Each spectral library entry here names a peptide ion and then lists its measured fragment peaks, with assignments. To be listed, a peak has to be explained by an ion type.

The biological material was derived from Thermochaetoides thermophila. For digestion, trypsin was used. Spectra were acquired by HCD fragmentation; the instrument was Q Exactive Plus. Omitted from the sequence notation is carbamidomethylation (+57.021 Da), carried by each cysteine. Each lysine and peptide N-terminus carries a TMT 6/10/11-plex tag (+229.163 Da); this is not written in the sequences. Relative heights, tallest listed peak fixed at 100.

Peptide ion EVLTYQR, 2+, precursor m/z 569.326
963.533:21 (b6)
935.540:6 (a6)
835.476:32 (b5)
817.466:18 (b5-H2O)
807.483:10 (a5)
779.441:48 (y6)
680.372:28 (y5)
672.413:100 (b4)
654.402:33 (b4-H2O)
644.418:6 (a4)
571.364:66 (b3)
567.289:16 (y4)
560.322:22 (precursor-H2O²⁺)
550.262:6 (y4-NH3)
543.371:6 (a3)
466.240:7 (y3)
458.281:47 (b2)
449.214:13 (y3-NH3)
430.285:12 (a2)
359.212:46 (b1)
331.217:17 (a1)
303.178:6 (y2)
292.129:10 (int YQ)
286.151:24 (y2-NH3)
230.170:34 (tag ion)
175.119:79 (y1)
158.092:12 (y1-NH3)
136.076:50 (Imm-Y)
112.087:8 (Imm-R-NH3)
Match confidence: confident

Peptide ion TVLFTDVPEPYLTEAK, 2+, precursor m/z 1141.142
1591.840:5 (y12)
1491.788:5 (b11)
1490.781:5 (y11)
1375.764:19 (y10)
1276.696:63 (y9)
1231.678:11 (b9)
1132.131:8 (precursor-H2O²⁺)
1050.603:39 (y7)
1005.579:45 (b7)
977.580:7 (a7)
906.511:100 (b6)
888.498:5 (b6-H2O)
790.486:12 (y5)
690.438:22 (b4)
677.403:16 (y4)
662.442:4 (a4)
576.353:12 (y3)
543.369:38 (b3)
515.373:6 (a3)
447.312:21 (y2)
430.285:30 (b2)
402.290:9 (a2)
376.275:21 (y1)
331.217:17 (b1)
303.222:4 (a1)
230.170:33 (tag ion)
227.102:5 (int PE)
197.128:6 (int VP)
Match confidence: confident

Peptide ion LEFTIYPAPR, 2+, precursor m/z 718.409
1164.648:31 (b8)
1093.565:73 (y9)
996.558:87 (b6)
968.568:11 (a6)
964.523:58 (y8)
833.496:100 (b5)
817.455:29 (y7)
815.488:12 (b5-H2O)
805.502:10 (a5)
720.412:61 (b4)
716.407:12 (y6)
709.406:17 (precursor-H2O²⁺)
702.399:11 (b4-H2O)
619.364:18 (b3)
603.325:23 (y5)
586.295:10 (y5-NH3)
472.295:43 (b2)
444.300:11 (a2)
440.261:28 (y4)
423.234:20 (y4-NH3)
343.253:37 (b1)
315.258:28 (a1)
272.171:19 (y2)
255.144:84 (y2-NH3)
230.170:96 (tag ion)
175.119:24 (y1)
136.075:27 (Imm-Y)
120.081:15 (Imm-F)
Match confidence: confident

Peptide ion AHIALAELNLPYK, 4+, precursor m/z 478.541
1048.635:2 (b8)
935.551:16 (b7)
806.509:11 (b6)
749.477:2 (y4)
735.471:17 (b5)
707.478:2 (a5)
636.391:100 (y3)
622.387:34 (b4)
618.380:3 (y3-H2O)
581.842:6 (b9²⁺)
551.350:14 (b3)
539.338:70 (y2)
524.821:12 (b8²⁺)
523.354:3 (a3)
468.279:91 (b7²⁺)
438.265:24 (b2)
410.270:2 (a2)
403.757:53 (b6²⁺)
376.275:47 (y1)
368.239:55 (b5²⁺)
318.699:30 (y3²⁺)
314.170:7 (int LAE)
311.697:54 (b4²⁺)
301.207:2 (b1)
276.178:14 (b3²⁺)
261.123:2 (int PY)
233.128:8 (int PY-CO)
230.170:9 (tag ion)
228.134:5 (int LN)
219.636:2 (b2²⁺)
201.087:6 (int AE)
200.139:1 (int LN-CO)
185.128:5 (int IA)
157.133:1 (int IA-CO)
136.076:2 (Imm-Y)
Match confidence: confident

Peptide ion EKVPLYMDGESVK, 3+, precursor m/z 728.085
1367.706:26 (y10)
1270.651:6 (y9)
1188.736:7 (b6)
1157.567:32 (y8)
1025.674:12 (b5)
997.683:4 (a5)
994.507:47 (y7)
913.016:9 (y12²⁺ 13C)
912.513:7 (y12²⁺)
903.994:7 (b12²⁺)
894.980:5 (b12-H2O²⁺)
863.466:69 (y6)
854.453:22 (b11²⁺)
845.448:15 (y6-H2O)
815.538:27 (b3)
810.938:34 (b10²⁺)
787.544:8 (a3)
748.439:82 (y5)
746.918:17 (b9²⁺ 13C)
746.414:16 (b9²⁺)
722.081:22 (precursor-H2O³⁺)
717.906:100 (b8²⁺)
716.470:15 (b2)
691.418:17 (y4)
684.356:7 (y10²⁺)
660.389:32 (b7²⁺)
594.872:79 (b6²⁺)
562.376:51 (y3)
513.340:85 (b5²⁺)
475.343:21 (y2)
456.798:13 (b4²⁺)
408.272:58 (b3²⁺)
376.275:49 (y1)
359.212:6 (b1)
358.738:14 (b2²⁺)
230.170:36 (tag ion)
211.144:5 (int PL)
136.075:12 (Imm-Y)
Match confidence: confident

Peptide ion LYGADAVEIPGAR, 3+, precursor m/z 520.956
1048.550:21 (b8)
1020.554:2 (a8)
919.508:15 (b7)
891.511:2 (a7)
820.439:77 (b6)
812.462:3 (y8)
792.445:5 (a6)
749.402:100 (b5)
741.425:13 (y7)
642.356:68 (y6)
634.374:14 (b4)
624.345:8 (y6-H2O)
606.381:2 (a4)
563.338:17 (b3)
513.313:33 (y5)
506.317:11 (b2)
400.229:86 (y4)
383.203:20 (y4-NH3)
343.253:9 (b1)
315.258:3 (a1)
303.177:6 (y3)
300.154:2 (int AVE)
286.151:2 (y3-NH3)
244.092:2 (int GAD)
230.170:7 (tag ion)
229.118:6 (int VE)
226.118:4 (int PGA)
200.618:13 (y4²⁺)
187.071:2 (int AD)
175.119:10 (y1)
171.113:2 (int AV)
158.092:2 (y1-NH3)
155.081:2 (int PG)
143.118:2 (int AV-CO)
102.055:3 (Imm-E)
Match confidence: confident